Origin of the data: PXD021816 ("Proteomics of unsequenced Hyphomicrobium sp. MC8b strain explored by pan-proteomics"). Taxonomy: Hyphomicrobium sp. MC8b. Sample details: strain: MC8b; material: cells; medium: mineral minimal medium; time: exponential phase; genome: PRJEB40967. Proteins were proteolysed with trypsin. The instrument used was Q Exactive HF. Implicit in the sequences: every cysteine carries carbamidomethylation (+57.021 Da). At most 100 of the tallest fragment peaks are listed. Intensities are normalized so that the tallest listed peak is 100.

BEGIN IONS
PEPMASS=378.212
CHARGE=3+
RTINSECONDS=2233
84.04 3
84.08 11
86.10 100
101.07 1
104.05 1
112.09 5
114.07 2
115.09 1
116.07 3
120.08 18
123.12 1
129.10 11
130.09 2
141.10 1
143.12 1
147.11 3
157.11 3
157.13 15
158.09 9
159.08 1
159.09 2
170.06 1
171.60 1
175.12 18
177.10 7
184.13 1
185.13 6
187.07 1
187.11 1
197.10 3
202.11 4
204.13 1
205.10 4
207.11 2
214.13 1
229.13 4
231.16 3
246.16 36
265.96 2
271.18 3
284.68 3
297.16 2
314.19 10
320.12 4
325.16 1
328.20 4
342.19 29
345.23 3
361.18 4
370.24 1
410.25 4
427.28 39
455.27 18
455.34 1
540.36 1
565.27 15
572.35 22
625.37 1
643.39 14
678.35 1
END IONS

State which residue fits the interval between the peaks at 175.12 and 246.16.
Taking the difference yields 71.04, in agreement with alanine (A), residue mass 71.04.

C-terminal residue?
That is arginine (R).

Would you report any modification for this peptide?
Modifications to report: none.

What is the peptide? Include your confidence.
1) RGQILGFDAR (prob. 0.99)

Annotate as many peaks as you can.
imm(Q-NH3) 84.04, imm(L/I) 86.10, imm(Q) 101.07, imm(R-NH3) 112.09, imm(F) 120.08, y1-H2O 157.11, y1-NH3 158.09, DA-CO internal 159.08, b3²⁺ 171.60, y1 175.12, GF-CO internal 177.10, DA internal 187.07, b2-NH3 197.10, GF internal 205.10, b2 214.13, y2-NH3 229.13, y2 246.16, b5²⁺ 284.68, a3 314.19, GFD internal 320.12, b3-NH3 325.16, b3 342.19, y3 361.18, a4 427.28, b4 455.27, y5 565.27, b6 625.37

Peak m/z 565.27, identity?
At m/z 565.27: y5, corresponding to the last 5 residues (GFDAR), charge 1+.

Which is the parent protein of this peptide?
Elongation factor G (SAMN04488557_0824, A0A1I7MZ64, Hyphomicrobium facile), residues 623 to 632 (other genes whose proteins hold it: 1).